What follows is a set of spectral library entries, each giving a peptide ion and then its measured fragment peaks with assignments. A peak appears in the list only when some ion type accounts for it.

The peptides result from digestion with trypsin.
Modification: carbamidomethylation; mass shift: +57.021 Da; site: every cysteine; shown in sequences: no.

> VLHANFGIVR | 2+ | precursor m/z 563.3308
110.071; I=71 (immonium H),
120.081; I=5 (immonium F),
175.118; I=17 (y1),
181.108; I=9 (internal HA-CO),
185.164; I=20 (a2),
209.103; I=23 (internal HA),
213.159; I=4 (b2),
223.155; I=3 (internal LH-CO),
251.149; I=11 (internal LH),
257.160; I=6 (y2-NH3),
274.186; I=3 (y2),
322.186; I=3 (internal LHA),
332.208; I=6 (b3-H2O),
350.217; I=27 (b3),
421.254; I=3 (b4),
444.291; I=9 (y4),
448.741; I=4 (y8-NH3++),
457.252; I=87 (y8++),
513.794; I=10 (y9++),
591.359; I=11 (y5),
688.376; I=4 (y6-NH3),
705.402; I=53 (y6),
739.385; I=4 (b7),
759.413; I=2 (y7-NH3),
776.439; I=100 (y7),
913.497; I=35 (y8)
Certainty: 99%

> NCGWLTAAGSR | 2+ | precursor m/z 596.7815
133.043; I=6 (immonium C(cam)),
158.092; I=9 (y1-NH3),
159.091; I=15 (immonium W),
175.119; I=30 (y1),
247.085; I=10 (a2),
258.054; I=10 (b2-NH3),
275.080; I=57 (b2),
315.074; I=7 (b3-NH3),
319.172; I=10 (y3),
332.101; I=28 (b3),
390.208; I=17 (y4),
404.137; I=8 (internal CGW),
461.245; I=29 (y5),
490.185; I=8 (a4),
518.181; I=5 (b4),
544.282; I=5 (y6-H2O),
562.293; I=80 (y6),
675.377; I=87 (y7),
861.456; I=29 (y8),
918.477; I=100 (y9)
Certainty: 99%

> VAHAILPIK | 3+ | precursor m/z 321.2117
110.071; I=43 (immonium H),
129.102; I=85 (y1-H2O),
130.086; I=63 (y1-NH3),
143.118; I=34 (a2),
147.112; I=100 (y1),
157.133; I=10 (internal AI-CO),
171.112; I=7 (b2),
179.128; I=24 (y3++),
181.108; I=19 (internal AH-CO),
183.149; I=90 (internal LP-CO),
185.128; I=7 (internal AI),
209.103; I=68 (internal AH),
211.144; I=39 (internal LP),
242.186; I=8 (y2-H2O),
260.196; I=32 (y2),
280.140; I=31 (internal AHA),
308.171; I=46 (b3),
339.238; I=6 (y3-H2O),
351.213; I=12 (a4),
357.249; I=100 (y3),
379.208; I=93 (b4),
393.223; I=28 (internal AHAI),
396.260; I=17 (y7++),
431.777; I=9 (y8++),
435.269; I=8 (internal HAIL),
464.297; I=19 (a5),
470.333; I=14 (y4),
492.292; I=52 (b5),
605.376; I=6 (b6),
654.453; I=22 (y6)
Certainty: 99%

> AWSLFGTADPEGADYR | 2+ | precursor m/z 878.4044
120.081; I=36 (immonium F),
136.075; I=22 (immonium Y),
159.091; I=14 (immonium W),
173.128; I=8 (internal SL-CO),
175.118; I=24 (y1),
201.123; I=14 (internal SL),
205.097; I=5 (internal FG),
227.102; I=8 (internal PE),
230.128; I=8 (a2),
258.123; I=21 (b2),
284.123; I=8 (internal ADP),
327.144; I=22 (b3-H2O),
338.181; I=45 (y2),
345.155; I=18 (b3),
348.191; I=5 (internal SLF),
440.227; I=8 (b4-H2O),
581.267; I=9 (y5),
807.361; I=100 (y7),
922.388; I=10 (y8),
993.423; I=8 (y9),
1094.467; I=6 (y10),
1151.490; I=27 (y11),
1298.562; I=19 (y12)
Certainty: 99%

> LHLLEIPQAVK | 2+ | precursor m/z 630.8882
101.071; I=4 (immonium Q),
110.071; I=21 (immonium H),
129.102; I=16 (y1-H2O),
130.086; I=8 (y1-NH3),
143.117; I=6 (internal AV-CO),
147.112; I=14 (y1),
171.112; I=5 (internal AV),
199.180; I=5 (internal LL-CO),
223.154; I=24 (a2),
226.118; I=12 (internal PQ),
227.174; I=4 (internal LL),
246.180; I=4 (y2),
251.149; I=100 (b2),
297.154; I=15 (internal PQA),
317.217; I=8 (y3),
346.223; I=5 (b3-H2O),
356.217; I=6 (internal LLE),
364.232; I=40 (b3),
396.222; I=13 (internal PQAV),
493.275; I=4 (internal HLLE),
542.327; I=58 (y5),
574.342; I=15 (y10++),
606.358; I=12 (b5),
655.411; I=10 (y6),
719.442; I=12 (b6),
784.452; I=12 (y7),
897.537; I=31 (y8),
1010.620; I=39 (y9)
Certainty: 99%